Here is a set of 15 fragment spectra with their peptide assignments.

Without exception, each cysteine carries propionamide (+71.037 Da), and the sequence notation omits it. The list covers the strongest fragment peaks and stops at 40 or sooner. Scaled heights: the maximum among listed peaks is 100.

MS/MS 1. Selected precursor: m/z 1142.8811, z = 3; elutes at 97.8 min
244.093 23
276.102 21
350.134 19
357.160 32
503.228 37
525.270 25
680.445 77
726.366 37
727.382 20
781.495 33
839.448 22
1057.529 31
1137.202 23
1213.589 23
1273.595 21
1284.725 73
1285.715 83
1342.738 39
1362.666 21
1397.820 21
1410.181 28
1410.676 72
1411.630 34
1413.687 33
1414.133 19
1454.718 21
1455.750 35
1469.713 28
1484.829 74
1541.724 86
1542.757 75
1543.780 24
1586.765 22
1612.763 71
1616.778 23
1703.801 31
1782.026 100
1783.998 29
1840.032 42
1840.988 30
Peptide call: ENVSILAEDLEGSLASSVAGPNSESMIFETTTK (prob. 90%)
Modified residues: none
Intensity explained: 28%
Bond coverage: 9 of 32
Order taken from the database: E1-N2, S4-E11, G12-V18, G20-N22, S23-E24, S25-M26, F28-K33
Explained peaks:
  1541.724 y14
  1542.757 y30++
  1612.763 y15
  726.366 y6
  1057.529 y9
  525.270 b5-H2O
  1137.202 p-NH3+++
  244.093 b2
  1213.589 b11
  839.448 y7
  1273.595 y11

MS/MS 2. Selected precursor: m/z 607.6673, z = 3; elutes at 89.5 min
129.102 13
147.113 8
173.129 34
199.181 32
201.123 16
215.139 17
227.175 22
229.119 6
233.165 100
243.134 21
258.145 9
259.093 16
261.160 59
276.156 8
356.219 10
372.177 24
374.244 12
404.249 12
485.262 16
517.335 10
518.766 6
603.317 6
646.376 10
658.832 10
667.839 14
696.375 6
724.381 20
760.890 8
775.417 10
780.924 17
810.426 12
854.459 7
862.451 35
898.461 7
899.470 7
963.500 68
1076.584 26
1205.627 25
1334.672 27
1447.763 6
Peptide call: LFLLEEITSEELKEK (prob. 99%)
Modified residues: none
Intensity explained: 87%
Bond coverage: 14 of 14
Order taken from the database: none
Explained peaks:
  233.165 a2
  963.500 y8
  261.160 b2
  862.451 y7
  199.181 int LL-CO
  1334.672 y11
  1076.584 y9
  1205.627 y10
  372.177 int LEE
  227.175 int LL
  243.134 int LE
  724.381 y12++
  215.139 int IT
  780.924 y13++
  259.093 int EE
  485.262 int LLEE
  667.839 y11++
  129.102 y1-H2O
  374.244 b3
  404.249 y3
  356.219 int LLE
  658.832 y11-H2O++
  517.335 y4
  775.417 y6
  646.376 y5
  258.145 y2-H2O
  276.156 y2
  147.113 y1
  854.459 y14++
  1447.763 y12
  603.317 y10++

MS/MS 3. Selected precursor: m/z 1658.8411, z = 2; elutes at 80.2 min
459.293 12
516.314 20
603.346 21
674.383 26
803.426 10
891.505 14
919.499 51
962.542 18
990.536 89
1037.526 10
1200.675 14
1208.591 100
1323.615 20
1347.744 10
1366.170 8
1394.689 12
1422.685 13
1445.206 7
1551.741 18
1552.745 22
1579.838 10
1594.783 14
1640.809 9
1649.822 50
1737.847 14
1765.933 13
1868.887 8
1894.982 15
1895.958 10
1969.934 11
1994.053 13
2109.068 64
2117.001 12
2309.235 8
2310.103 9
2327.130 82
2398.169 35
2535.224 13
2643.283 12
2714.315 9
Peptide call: LVSQTGPVHAPIFTMSVEVDGNSFEASGPSKK (prob. 99%)
Modified residues: none
Intensity explained: 95%
Bond coverage: 21 of 31
Order taken from the database: L1-V2, S3-Q4, P7-V8, P11-I12, S16-V17, G21-N22, S23-F24, P29-K32
Explained peaks:
  1208.591 y12
  990.536 b10
  2327.130 y22
  2109.068 b20
  919.499 b9
  1649.822 p-H2O++
  2398.169 y23
  674.383 y7
  1552.745 y30++
  603.346 y6
  516.314 y5
  1323.615 y13
  962.542 a10
  1551.741 y15
  1894.982 b18
  1200.675 b12
  891.505 a9
  1737.847 y17
  1422.685 y14
  1994.053 b19
  2535.224 y24
  1765.933 b17
  2117.001 y20
  1394.689 y27++
  2643.283 b25
  459.293 y4
  1969.934 y19
  1347.744 b13
  1579.838 b15
  1037.526 y10
  803.426 y8
  2310.103 y22-NH3
  2714.315 b26
  1868.887 y18
  1366.170 y26++
  1445.206 y28++

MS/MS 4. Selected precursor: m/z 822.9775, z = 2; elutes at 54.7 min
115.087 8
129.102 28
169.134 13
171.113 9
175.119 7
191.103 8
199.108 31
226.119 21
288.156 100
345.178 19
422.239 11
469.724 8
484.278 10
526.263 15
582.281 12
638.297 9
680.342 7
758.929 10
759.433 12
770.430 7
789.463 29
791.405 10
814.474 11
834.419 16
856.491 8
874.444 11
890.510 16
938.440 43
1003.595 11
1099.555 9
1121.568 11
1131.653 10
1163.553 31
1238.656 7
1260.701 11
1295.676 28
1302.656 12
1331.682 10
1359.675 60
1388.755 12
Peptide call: KKQEQLTPGVVYVR (prob. 99%)
Modified residues: none
Intensity explained: 18%
Bond coverage: 8 of 13
Order taken from the database: P8-V13
Explained peaks:
  789.463 y7
  890.510 y8
  759.433 y13++ iso1
  1388.755 y12
  1260.701 y11
  1003.595 y9
  758.929 y13++
  1131.653 y10
  856.491 b7
  175.119 y1

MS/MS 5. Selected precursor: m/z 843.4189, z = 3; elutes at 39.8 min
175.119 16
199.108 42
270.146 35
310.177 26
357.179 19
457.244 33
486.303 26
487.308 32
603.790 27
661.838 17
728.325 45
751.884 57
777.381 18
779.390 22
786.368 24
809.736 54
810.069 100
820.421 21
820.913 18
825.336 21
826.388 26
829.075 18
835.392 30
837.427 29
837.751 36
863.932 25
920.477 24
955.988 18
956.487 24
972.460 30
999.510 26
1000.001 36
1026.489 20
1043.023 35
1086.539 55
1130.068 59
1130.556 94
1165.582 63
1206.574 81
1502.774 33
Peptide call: TPASSSSALSHPAKPHSVSSAGSSYK (prob. 99%)
Modified residues: none
Intensity explained: 71%
Bond coverage: 15 of 25
Order taken from the database: P12-K14, P15-H16, S17-V18, S19-S24, Y25-K26
Explained peaks:
  810.069 y25+++ iso1
  1206.574 y12
  1165.582 y24++
  1130.068 y23++
  751.884 y15++
  1086.539 y22++
  809.736 y25+++
  199.108 b2
  837.751 p-NH3+++
  1043.023 y21++
  270.146 b3
  1502.774 y15
  972.460 y10
  837.427 p-H2O+++
  603.790 y12++
  999.510 y20++
  310.177 y2
  863.932 y17++
  956.487 y19++ iso1
  920.477 y18++
  786.368 y8
  820.421 y16++
  1026.489 b11
  357.179 b4
  955.988 y19++
  777.381 y24+++
  661.838 b14++

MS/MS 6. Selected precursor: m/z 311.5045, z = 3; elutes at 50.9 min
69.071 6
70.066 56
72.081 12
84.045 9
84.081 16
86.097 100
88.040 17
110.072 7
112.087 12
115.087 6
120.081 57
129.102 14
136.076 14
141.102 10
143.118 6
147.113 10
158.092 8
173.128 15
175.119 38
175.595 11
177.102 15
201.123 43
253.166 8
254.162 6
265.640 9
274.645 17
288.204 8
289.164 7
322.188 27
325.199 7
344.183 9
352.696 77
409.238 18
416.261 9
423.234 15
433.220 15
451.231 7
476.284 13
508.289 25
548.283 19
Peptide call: DIRPEFR (prob. 99%)
Modified residues: none
Intensity explained: 70%
Bond coverage: 6 of 6
Order taken from the database: none
Explained peaks:
  86.097 imm(L/I)
  352.696 y5++
  120.081 imm(F)
  70.066 imm(P)
  201.123 a2
  175.119 y1
  322.188 y2
  548.283 y4
  409.238 y6++
  274.645 y4++
  88.040 a1
  433.220 y3-H2O
  112.087 imm(R-NH3)
  84.045 imm(E-H2O)
  265.640 y4-H2O++
  344.183 y5-NH3++
  158.092 y1-NH3
  451.231 y3
  254.162 int RP

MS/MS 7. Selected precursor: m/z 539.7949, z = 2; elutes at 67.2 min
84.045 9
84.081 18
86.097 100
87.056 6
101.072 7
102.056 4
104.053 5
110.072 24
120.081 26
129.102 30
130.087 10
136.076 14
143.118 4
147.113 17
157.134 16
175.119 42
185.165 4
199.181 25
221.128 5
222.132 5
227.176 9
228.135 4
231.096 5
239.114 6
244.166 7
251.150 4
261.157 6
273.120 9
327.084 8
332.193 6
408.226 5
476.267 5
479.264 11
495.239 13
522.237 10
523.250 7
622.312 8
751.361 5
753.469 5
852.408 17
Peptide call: LLTEVDFNK (prob. 99%)
Modified residues: none
Intensity explained: 59%
Bond coverage: 7 of 8
Order taken from the database: none
Explained peaks:
  86.097 imm(L/I)
  129.102 y1-H2O
  120.081 imm(F)
  199.181 a2
  84.081 imm(K-NH3)
  852.408 y7
  147.113 y1
  130.087 y1-NH3
  227.176 b2
  84.045 imm(E-H2O)
  622.312 y5
  523.250 y4
  261.157 y2
  87.056 imm(N)
  231.096 int TE
  408.226 y3
  751.361 y6
  102.056 imm(E)

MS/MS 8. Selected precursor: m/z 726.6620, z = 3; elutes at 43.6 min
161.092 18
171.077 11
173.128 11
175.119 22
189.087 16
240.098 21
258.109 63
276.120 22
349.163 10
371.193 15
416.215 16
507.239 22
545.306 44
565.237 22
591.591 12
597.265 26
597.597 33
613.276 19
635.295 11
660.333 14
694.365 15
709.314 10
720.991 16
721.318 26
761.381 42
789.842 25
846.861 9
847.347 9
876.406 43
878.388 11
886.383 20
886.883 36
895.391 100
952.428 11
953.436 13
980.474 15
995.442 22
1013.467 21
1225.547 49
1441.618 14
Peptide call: TSSLPNHSEPDHDTDAGLER (prob. 99%)
Modified residues: none
Intensity explained: 79%
Bond coverage: 13 of 19
Order taken from the database: T1-S2, S8-E9, P10-D11, A16-E19
Explained peaks:
  895.391 y16++
  258.109 b3-H2O
  1225.547 y11
  545.306 y5
  876.406 y8
  761.381 y7
  886.883 y16-NH3++
  721.318 y13++
  789.842 y14++
  175.119 y1
  507.239 y9++
  565.237 int PNHSE
  995.442 y18++
  276.120 b3
  1013.467 y9
  886.383 y16-H2O++
  613.276 y11++
  161.092 a2
  189.087 b2
  720.991 p-NH3+++
  371.193 b4-H2O
  660.333 y6
  1441.618 y13
  953.436 b9
  171.077 b2-H2O
  349.163 int PNH
  846.861 y15++

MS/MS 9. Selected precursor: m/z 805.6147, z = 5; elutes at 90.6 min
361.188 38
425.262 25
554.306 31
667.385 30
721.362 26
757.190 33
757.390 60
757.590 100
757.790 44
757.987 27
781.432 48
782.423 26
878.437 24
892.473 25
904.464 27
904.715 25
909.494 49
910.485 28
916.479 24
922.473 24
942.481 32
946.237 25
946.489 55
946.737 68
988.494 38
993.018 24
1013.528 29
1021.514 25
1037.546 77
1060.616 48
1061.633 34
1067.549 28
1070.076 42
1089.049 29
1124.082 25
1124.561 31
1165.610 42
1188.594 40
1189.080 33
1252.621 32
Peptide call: EIPASQLSHVSESVNNSIFHQIAEQLQQQNLEHLR (prob. 90%)
Modified residues: none
Intensity explained: 42%
Bond coverage: 10 of 34
Order taken from the database: E1-I2, P3-F19, Q21-L26, H33-R35
Explained peaks:
  757.590 y33^5 iso2
  1037.546 y8
  757.390 y33^5 iso1
  909.494 y7
  781.432 y6
  757.790 y33^5 iso3
  1165.610 y9
  757.190 y33^5
  554.306 y4
  667.385 y5
  1089.049 b20++
  892.473 y7-NH3
  425.262 y3
  993.018 y16++

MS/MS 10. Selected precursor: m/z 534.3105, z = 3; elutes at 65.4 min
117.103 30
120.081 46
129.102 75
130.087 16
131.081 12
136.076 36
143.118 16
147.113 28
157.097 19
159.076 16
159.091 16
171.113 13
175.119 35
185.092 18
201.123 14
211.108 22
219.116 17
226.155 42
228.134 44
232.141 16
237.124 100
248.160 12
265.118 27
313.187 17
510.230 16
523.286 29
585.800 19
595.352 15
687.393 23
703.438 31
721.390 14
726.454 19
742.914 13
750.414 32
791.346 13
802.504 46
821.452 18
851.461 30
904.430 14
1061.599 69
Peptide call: VQSPKPITGGLGAFTK (prob. 99%)
Modified residues: none
Intensity explained: 43%
Bond coverage: 8 of 15
Order taken from the database: V1-Q2, S3-P4, P6-I7, G9-L11, G12-F14
Explained peaks:
  129.102 y1-H2O
  1061.599 y11
  120.081 imm(F)
  228.134 b2
  750.414 y8
  851.461 y9
  523.286 y5
  147.113 y1
  687.393 y14++
  211.108 b2-NH3
  313.187 int SPK
  130.087 y1-NH3
  595.352 y12++
  742.914 y15-NH3++
  248.160 y2

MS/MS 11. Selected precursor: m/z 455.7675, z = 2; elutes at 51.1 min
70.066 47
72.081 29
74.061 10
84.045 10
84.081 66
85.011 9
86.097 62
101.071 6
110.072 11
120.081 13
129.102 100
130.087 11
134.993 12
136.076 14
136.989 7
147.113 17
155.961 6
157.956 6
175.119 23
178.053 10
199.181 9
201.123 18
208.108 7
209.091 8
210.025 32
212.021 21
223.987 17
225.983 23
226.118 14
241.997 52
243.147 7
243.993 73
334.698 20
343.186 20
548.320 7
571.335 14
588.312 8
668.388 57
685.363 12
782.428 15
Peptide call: KNPPWIR (prob. 95%)
Modified residues: none
Intensity explained: 36%
Bond coverage: 4 of 6
Order taken from the database: P4-I6
Explained peaks:
  84.081 imm(K-NH3)
  86.097 imm(L/I)
  668.388 y5
  70.066 imm(P)
  175.119 y1
  334.698 y5++
  782.428 y6
  226.118 b2-NH3
  571.335 y4
  243.147 b2

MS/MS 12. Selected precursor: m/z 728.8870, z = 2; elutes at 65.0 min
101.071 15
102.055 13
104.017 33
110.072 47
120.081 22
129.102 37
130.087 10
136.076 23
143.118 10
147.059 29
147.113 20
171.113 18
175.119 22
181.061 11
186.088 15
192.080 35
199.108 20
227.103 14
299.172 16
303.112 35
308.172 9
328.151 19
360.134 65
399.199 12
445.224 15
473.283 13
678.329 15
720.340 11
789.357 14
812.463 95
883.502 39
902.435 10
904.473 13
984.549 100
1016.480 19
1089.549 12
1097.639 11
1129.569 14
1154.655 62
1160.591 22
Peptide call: CQGITAPIEAQVR (prob. 99%)
Modified residues: only the fixed ones
Intensity explained: 55%
Bond coverage: 7 of 12
Order taken from the database: C1-Q2, P7-E9, A10-V12
Explained peaks:
  984.549 y9
  812.463 y7
  360.134 b3
  1154.655 y11
  883.502 y8
  303.112 b2
  147.059 a1
  175.119 y1
  171.113 int GI
  299.172 int QGI
  101.071 imm(Q)
  186.088 int QG
  473.283 y4
  102.055 imm(E)
  1097.639 y10
  143.118 int GI-CO

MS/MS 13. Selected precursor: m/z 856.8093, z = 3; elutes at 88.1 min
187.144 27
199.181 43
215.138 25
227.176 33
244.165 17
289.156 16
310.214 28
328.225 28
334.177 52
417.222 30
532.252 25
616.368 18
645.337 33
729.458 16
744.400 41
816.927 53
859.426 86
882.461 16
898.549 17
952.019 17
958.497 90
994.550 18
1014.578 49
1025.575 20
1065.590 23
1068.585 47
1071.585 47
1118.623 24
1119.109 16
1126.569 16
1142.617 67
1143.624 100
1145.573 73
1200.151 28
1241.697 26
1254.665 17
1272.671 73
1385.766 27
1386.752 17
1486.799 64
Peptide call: VAYVSFGPHAGKLVAIVDVIDQNR (prob. 99%)
Modified residues: none
Intensity explained: 38%
Bond coverage: 12 of 23
Order taken from the database: V1-Y3, S5-H9, A10-L13, I16-V17, N23-R24
Explained peaks:
  958.497 b9
  859.426 y7
  1142.617 y10
  334.177 b3
  1071.585 y9
  1068.585 y20++
  744.400 y6
  645.337 y5
  417.222 y3
  1241.697 y11
  532.252 y4
  289.156 y2

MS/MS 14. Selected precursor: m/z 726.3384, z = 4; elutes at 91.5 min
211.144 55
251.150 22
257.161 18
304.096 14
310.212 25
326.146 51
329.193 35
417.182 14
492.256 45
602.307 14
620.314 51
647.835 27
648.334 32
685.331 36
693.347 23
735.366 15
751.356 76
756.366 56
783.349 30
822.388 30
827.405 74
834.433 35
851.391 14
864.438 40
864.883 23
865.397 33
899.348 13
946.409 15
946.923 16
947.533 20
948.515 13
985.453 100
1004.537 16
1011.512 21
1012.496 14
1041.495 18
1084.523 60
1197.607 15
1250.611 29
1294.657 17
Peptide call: IHCETDEKDFYLYYFLMQYPGR (prob. 90%)
Modified residues: only the fixed ones
Intensity explained: 30%
Bond coverage: 10 of 21
Order taken from the database: I1-H2, C3-E7, K8-L12, P20-R22
Explained peaks:
  751.356 y6
  620.314 y5
  492.256 y4
  864.438 y7
  329.193 y3
  783.349 b12++
  864.883 b13++
  251.150 b2
  1011.512 y8
  946.409 b14++
  899.348 b7

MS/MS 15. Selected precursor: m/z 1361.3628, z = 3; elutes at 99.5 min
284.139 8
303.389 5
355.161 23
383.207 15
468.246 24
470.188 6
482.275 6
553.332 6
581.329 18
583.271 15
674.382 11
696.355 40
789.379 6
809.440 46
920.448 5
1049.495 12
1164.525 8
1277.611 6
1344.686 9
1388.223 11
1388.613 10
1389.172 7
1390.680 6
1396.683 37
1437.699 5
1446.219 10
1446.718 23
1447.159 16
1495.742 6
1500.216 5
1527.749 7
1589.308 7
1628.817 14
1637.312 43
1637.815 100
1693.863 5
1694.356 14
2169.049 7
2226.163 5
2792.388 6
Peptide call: LDPQELLPWVVPNNQGIAQEEALHLIDEMDLNGDKK (prob. 90%)
Modified residues: none
Intensity explained: 86%
Bond coverage: 14 of 35
Order taken from the database: L1-E5, P8-W9, P12-I17, A18-L23, M29-D30, L31-K36
Explained peaks:
  1637.815 y29++ iso1
  809.440 b7
  1637.312 y29++
  696.355 b6
  1396.683 y25++
  468.246 int PQEL
  355.161 int PQE
  1446.718 y26++ iso1
  581.329 int PQELL
  583.271 b5
  383.207 int PWV
  1628.817 y29-NH3++
  1694.356 y30++ iso1
  1049.495 y9
  674.382 y6
  1446.219 y26++
  1164.525 y10
  284.139 int PW
  1527.749 y13
  2169.049 y19
  1277.611 y11
  482.275 int PWVV
  2792.388 y25
  1495.742 y27++
  1390.680 y12
  470.188 int DPQE
  1437.699 y26-NH3++
  1693.863 y30++
  920.448 y8

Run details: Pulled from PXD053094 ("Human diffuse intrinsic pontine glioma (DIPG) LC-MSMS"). The sample material stems from Homo sapiens. Sample conditions: material: anti-Flag immunoprecipitate from whole-cell lysate; extract: Flag affinity pull-down, SDS-PAGE gel bands. enzyme=trypsin. How were the spectra acquired? On Q Exactive HF, using HCD.